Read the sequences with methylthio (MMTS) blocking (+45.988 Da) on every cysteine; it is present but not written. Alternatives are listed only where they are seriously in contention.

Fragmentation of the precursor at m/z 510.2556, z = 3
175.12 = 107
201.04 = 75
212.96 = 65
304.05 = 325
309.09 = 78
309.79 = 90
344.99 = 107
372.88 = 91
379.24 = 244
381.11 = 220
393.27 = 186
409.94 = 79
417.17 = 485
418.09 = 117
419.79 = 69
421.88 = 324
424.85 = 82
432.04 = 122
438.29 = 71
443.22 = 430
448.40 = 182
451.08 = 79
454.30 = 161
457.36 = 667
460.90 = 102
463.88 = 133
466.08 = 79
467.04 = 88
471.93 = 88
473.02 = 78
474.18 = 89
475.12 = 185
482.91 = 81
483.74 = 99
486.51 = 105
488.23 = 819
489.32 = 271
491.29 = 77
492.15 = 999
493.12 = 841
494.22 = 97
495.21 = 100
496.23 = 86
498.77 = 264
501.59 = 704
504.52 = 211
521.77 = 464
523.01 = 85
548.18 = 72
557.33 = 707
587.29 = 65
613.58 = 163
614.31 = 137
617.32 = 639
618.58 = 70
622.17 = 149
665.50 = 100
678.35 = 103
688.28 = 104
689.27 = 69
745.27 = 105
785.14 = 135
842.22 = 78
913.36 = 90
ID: [+42.0106]-M[+15.9949]PTLDAPEERRR
ID confidence: 95%
Theoretical neutral mass: 1527.7464 Da
Precursor error: -0.9 ppm
Share of listed intensity explained: 17%
Backbone bonds with an ion: 5 of 11
Peak annotations:
175.12  y(1)
421.88  y(6)^2
448.40  b(8)-18^2 or y(7)-18^2
457.36  y(7)^2 or b(8)^2
504.52  precursor-18^3
521.77  b(9)^2
622.17  y(10)^2
745.27  y(5)
913.36  b(8) or y(7)

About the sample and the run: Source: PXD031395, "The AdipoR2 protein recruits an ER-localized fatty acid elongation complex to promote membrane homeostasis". The study covers Caenorhabditis elegans and Homo sapiens. Conditions of this sample: material: whole worms; genotype: HA::PAQR-2 (endogenous tag); extract: anti-HA immunoprecipitate; method: Orbitrap Fusion, CID ion trap. Protein cleavage by trypsin. Precursor fragmentation: CID. Fragment masses are of low resolution, good to about 0.5 m/z.